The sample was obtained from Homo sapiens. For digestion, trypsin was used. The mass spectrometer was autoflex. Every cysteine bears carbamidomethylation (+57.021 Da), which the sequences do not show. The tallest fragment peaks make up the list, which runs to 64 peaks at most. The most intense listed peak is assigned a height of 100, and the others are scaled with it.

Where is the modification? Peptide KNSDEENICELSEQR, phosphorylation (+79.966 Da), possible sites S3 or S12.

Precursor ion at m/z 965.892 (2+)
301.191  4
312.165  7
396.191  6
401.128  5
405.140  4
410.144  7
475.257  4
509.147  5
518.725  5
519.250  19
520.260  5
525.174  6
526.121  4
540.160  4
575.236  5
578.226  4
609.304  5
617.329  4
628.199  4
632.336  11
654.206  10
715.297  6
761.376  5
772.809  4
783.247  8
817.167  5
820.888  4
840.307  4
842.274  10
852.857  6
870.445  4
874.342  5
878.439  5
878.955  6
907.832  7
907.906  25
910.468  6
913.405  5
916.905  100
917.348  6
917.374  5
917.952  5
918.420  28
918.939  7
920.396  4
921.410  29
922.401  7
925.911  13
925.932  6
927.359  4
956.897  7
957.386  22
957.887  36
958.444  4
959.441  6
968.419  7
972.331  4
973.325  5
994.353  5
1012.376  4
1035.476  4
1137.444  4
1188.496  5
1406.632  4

A fit to y4 at 519.250, y5 at 632.336 and y7 at 921.410 is obtained with S3 and not with S12. Site assignment: S3 (KNS(ph)DEENICELSEQR).

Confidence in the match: secure
Fragment annotation: {"y4": 519.25, "y5": 632.34, "y6": 761.38, "y7": 921.41, "y11": 1406.63, "b3": 410.14, "b4": 525.17, "b5": 654.21, "b6": 783.25, "y14-H3PO4 2+": 852.86, "b3-H3PO4": 312.17, "precursor-H3PO4 2+": 916.91, "precursor-H2O 2+": 956.90, "precursor-NH3 2+": 957.39, "internal-NS(ph)DE": 526.12, "precursor-NH3 2+ M+1": 957.89}